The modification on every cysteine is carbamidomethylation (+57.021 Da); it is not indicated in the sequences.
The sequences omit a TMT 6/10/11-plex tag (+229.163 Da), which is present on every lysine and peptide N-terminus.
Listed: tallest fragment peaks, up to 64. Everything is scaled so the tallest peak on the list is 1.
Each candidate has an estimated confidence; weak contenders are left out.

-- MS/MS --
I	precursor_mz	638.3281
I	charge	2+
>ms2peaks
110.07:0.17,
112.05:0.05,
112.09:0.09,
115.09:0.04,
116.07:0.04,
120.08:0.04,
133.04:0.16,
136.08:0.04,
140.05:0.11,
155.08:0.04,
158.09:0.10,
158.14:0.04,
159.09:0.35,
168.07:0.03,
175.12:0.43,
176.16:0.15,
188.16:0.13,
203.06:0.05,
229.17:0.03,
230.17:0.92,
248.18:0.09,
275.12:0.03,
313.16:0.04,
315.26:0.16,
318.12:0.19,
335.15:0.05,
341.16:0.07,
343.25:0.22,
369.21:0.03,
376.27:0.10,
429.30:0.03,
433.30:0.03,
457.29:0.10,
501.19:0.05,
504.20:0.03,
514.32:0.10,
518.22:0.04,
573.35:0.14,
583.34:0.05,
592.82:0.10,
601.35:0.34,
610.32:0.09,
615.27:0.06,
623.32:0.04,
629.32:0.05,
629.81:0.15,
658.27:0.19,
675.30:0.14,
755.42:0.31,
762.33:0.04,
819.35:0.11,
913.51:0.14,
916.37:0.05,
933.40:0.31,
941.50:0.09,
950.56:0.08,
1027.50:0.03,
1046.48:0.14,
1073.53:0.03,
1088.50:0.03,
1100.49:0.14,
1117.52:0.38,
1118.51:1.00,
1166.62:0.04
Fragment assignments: {"y_1": 175.12, "y_2": 335.15, "y_5": 675.30, "y_6": 762.33, "y_7": 819.35, "y_8": 933.40, "b_1": 343.25, "b_2": 457.29, "b_3": 514.32, "b_4": 601.35, "b_6": 755.42, "b_7": 941.50, "y_1-NH3": 158.09, "y_2-NH3": 318.12, "y_3-NH3": 504.20, "y_5-NH3": 658.27, "y_8-NH3": 916.37, "b_4-H2O": 583.34, "a_1": 315.26, "a_2": 429.30, "a_4": 573.35, "a_7": 913.51, "prec-H2O++": 629.32, "prec-NH3++": 629.81, "internal PG": 155.08, "internal PGW": 341.16, "internal PGWC": 501.19, "Imm-R-NH3": 112.09, "Imm-C(cam)": 133.04, "Imm-W": 159.09, "intact tag": 230.17}
Putative peptide: LNGSPGWCR (confident, 99%)
Chemical formula: C52[13C]4H87N16[15N]O15S
Error: +1.9 ppm
Explained intensity: 60%
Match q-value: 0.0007
Precursor neutral mass: 1274.642 Da

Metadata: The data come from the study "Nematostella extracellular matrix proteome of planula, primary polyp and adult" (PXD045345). Organism: Nematostella vectensis. Conditions of this sample: material: decellularized mesoglea (extracellular matrix). Proteolysis: trypsin. The mass spectrometer used for acquisition was Q Exactive.